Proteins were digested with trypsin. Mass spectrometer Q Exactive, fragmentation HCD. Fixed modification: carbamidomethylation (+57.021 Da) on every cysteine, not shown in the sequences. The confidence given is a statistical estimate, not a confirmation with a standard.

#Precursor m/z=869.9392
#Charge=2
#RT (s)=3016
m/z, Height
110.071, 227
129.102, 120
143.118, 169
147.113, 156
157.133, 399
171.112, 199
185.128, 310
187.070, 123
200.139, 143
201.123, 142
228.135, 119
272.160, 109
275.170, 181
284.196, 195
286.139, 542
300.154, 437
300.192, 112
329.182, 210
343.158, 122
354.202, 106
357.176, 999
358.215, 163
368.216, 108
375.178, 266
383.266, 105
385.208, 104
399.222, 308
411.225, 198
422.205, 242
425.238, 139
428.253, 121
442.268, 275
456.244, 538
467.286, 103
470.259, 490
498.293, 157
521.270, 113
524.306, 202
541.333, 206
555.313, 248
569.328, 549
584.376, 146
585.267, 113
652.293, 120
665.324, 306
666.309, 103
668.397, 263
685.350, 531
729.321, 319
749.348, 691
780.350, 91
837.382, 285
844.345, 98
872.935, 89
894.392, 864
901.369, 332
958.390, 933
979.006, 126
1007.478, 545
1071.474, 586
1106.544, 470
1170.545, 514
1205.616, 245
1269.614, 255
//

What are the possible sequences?
GIDALVVIGGDGSYM(ox)GAK, 0.99

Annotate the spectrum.
147.113 = y1, 275.170 = y3, 422.205 = y4, 585.267 = y5, 729.321 = y7, 844.345 = y8, 901.369 = y9, 958.390 = y10, 1071.474 = y11, 1170.545 = y12, 1269.614 = y13, 171.112 = b2, 286.139 = b3, 357.176 = b4, 470.259 = b5, 569.328 = b6, 668.397 = b7, 129.102 = y1-H2O, 200.139 = y2-H2O, 201.123 = y2-NH3, 521.270 = y5-CH4SO, 665.324 = y7-CH4SO, 780.350 = y8-CH4SO, 894.392 = y10-CH4SO, 1007.478 = y11-CH4SO, 1106.544 = y12-CH4SO, 1205.616 = y13-CH4SO, 143.118 = a2, 329.182 = a4, 442.268 = a5, 541.333 = a6, 228.135 = IGG internal, 284.196 = ALV internal, 300.154 = IDA internal, 343.158 = IGGD internal, 383.266 = ALVV internal, 399.222 = DALV internal